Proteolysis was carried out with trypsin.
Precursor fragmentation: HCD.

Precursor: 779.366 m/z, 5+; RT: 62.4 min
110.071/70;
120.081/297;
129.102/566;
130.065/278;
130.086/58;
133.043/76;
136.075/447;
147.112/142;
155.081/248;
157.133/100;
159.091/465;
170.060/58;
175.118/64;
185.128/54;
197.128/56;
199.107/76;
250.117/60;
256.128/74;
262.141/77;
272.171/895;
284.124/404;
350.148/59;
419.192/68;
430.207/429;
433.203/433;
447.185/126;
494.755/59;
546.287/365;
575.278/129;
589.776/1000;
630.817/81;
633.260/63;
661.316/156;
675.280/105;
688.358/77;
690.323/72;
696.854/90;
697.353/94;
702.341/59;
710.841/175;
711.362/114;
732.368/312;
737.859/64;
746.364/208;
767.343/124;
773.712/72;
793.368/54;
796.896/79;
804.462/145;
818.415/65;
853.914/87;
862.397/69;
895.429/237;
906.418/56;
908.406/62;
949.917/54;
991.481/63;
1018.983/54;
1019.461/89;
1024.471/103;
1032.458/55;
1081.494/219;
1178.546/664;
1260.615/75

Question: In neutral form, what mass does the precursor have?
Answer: (m/z − 1.00728) × 5 = 3891.794 Da.

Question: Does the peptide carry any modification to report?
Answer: Yep: carbamidomethylation on C22.

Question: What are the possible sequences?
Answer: KWDPYKQGFGNVATNTDGKNYC(cam)GLPGEYWLGNDK
Certainty: 99%

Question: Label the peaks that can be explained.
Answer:
- imm. F, 120.081
- y1-H2O, 129.102
- y1-NH3, 130.086
- imm. C(cam), 133.043
- imm. Y, 136.075
- y1, 147.112
- internal PG, 155.081
- imm. W, 159.091
- y2, 262.141
- internal PGE, 284.124
- internal YW, 350.148
- b3, 430.207
- y4, 433.203
- internal PGEY, 447.185
- y5, 546.287
- y10^2+, 589.776
- b11^2+, 661.316
- b5, 690.323
- b12-NH3^2+, 702.341
- y6, 732.368
- b13-NH3^2+, 737.859
- b13^2+, 746.364
- b14^2+, 796.896
- b6, 818.415
- b15^2+, 853.914
- y7, 895.429
- y8, 1024.471
- y9, 1081.494
- y10, 1178.546

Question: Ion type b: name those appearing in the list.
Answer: b3, b5, b6, b11, b13, b14 and b15.

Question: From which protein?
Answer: Fibrinogen beta chain (FGB, P02675), residues 295 to 328.